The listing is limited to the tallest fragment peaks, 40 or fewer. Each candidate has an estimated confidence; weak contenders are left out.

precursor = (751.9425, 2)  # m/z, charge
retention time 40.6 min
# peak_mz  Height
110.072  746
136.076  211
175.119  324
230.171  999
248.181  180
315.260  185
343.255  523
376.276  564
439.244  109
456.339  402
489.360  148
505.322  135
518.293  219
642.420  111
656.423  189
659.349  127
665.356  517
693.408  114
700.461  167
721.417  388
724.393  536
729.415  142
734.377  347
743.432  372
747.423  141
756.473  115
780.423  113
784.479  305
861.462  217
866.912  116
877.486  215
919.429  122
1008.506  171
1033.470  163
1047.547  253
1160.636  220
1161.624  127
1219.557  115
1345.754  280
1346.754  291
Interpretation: [TMT6plex]-LLWNNQEK[TMT6plex]
How sure: very high
Other possibilities: nothing close
Mods: a TMT 6/10/11-plex tag on the N-terminus and a TMT 6/10/11-plex tag on K8 | Elemental formula: C63[13C]8H113N15[15N]2O18 | Monoisotopic mass: 1501.8659 Da | Precursor error: +3.1 ppm | Bonds covered: 6 of 7 | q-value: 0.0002 | From protein: Neurofibromin (Nf1, P97526) | Position in protein: 1491-1498 | Organism: Rattus norvegicus | Neutral mass: 1501.870 Da
Ions assigned:
* 230.171 = cleaved tag
* 315.260 = a1
* 343.255 = b1
* 376.276 = y1
* 456.339 = b2
* 505.322 = y2
* 642.420 = b3
* 729.415 = y4-H2O
* 743.432 = p-NH3 2+
* 747.423 = y4
* 756.473 = b4
* 861.462 = y5
* 1047.547 = y6
* 1160.636 = y7
Likely interfering peptide: [TMT6plex]-LALEQHNWNMEAAVQDR [z=3] - y1 175.119, b4 656.423, y6 659.349, b5 784.479, y8 919.429, y10 1219.557

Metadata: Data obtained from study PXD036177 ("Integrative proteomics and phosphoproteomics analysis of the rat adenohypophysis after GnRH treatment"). The sample was obtained from Rattus norvegicus. The sample: material: adenohypophysis; multiplexed conditions: negative control and GnRH (gonadorelin) treated. The proteins were cleaved with trypsin. Spectra were acquired by HCD fragmentation; the instrument was Q Exactive HF.